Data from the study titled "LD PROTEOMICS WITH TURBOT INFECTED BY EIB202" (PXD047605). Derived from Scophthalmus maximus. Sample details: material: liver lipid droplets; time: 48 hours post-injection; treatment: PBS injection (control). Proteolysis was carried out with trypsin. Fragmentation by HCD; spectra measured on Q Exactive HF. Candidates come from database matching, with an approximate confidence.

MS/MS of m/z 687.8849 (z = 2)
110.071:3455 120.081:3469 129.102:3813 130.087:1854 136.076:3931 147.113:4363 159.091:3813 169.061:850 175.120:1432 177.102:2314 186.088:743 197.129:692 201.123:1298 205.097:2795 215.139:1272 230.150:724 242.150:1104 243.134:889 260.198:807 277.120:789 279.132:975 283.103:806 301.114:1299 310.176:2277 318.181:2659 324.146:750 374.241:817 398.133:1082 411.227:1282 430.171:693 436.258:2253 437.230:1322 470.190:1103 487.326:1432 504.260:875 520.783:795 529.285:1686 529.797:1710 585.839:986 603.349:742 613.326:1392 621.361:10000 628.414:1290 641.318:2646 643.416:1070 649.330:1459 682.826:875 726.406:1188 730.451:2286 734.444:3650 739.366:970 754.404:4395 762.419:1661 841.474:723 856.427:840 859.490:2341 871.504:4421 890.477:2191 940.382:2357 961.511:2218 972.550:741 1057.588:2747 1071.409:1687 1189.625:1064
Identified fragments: y5 = 621.361; y7 = 871.504; b6 = 754.404; y1 = 147.113; immonium Y = 136.076; y1-H2O = 129.102; immonium W = 159.091; y6 = 734.444; immonium F = 120.081; immonium H = 110.071; b2 = 205.097; y8 = 1057.588; b3 = 318.181; b5 = 641.318; a2 = 177.102; y2 = 310.176; y7^2+ = 436.258; y1-NH3 = 130.087; a5 = 613.326; internal-LWH = 437.230; y3 = 411.227; internal-LT = 215.139; a6 = 726.406; y9^2+ = 585.839; b4 = 504.260; y8-NH3^2+ = 520.783; internal-WH = 324.146; y5-H2O = 603.349; internal-LT-H2O = 197.129
Call: GFLWHIPLTYK (99%)
Modifications: none | Calculated mass: 1373.7496 Da | Mass error: +4.1 ppm | Intensity explained: 63% | Cleavages seen: 8 of 10 | Observed mass: 1373.755 Da | Residues the ladder does not order: G1-F2, P7-L8